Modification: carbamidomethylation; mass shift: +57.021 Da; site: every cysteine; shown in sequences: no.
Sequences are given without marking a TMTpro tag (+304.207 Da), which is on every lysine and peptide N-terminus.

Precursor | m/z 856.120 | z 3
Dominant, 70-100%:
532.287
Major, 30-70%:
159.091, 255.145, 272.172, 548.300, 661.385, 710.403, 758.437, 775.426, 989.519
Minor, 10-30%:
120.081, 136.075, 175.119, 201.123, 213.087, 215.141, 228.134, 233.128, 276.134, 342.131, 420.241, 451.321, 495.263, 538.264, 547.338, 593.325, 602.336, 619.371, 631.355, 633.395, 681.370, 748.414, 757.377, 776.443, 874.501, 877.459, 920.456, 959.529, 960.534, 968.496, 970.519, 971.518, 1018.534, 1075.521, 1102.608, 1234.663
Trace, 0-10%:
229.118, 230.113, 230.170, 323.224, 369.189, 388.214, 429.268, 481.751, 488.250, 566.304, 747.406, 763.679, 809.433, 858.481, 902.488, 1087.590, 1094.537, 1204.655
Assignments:
120.081: F immonium
136.075: Y immonium
175.119: y(1)
201.123: internal DL-CO
215.141: internal LT
228.134: internal LN
229.118: internal DL
230.113: internal QT
255.145: y(2)-NH3
272.172: y(2)
276.134: internal FQ
420.241: b(1)
532.287: y(4)
548.300: b(3)
631.355: y(5)
661.385: b(4)
775.426: b(5)
858.481: y(7)
874.501: b(6)
959.529: y(8)
960.534: y(8) isotope
971.518: b(7)-H2O
989.519: b(7)
1087.590: y(9)
1102.608: b(8)
1234.663: y(10)
Top hit: DGALNVDLTEFQTNLVPYPR [very high]
Modified residues: only the fixed ones
Share of listed intensity explained: 51%
Cleavages seen: 15 of 19

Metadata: Source species: Homo sapiens. Enzymatic digestion was performed using trypsin. Tandem mass spectra were obtained on Orbitrap Astral by means of HCD fragmentation.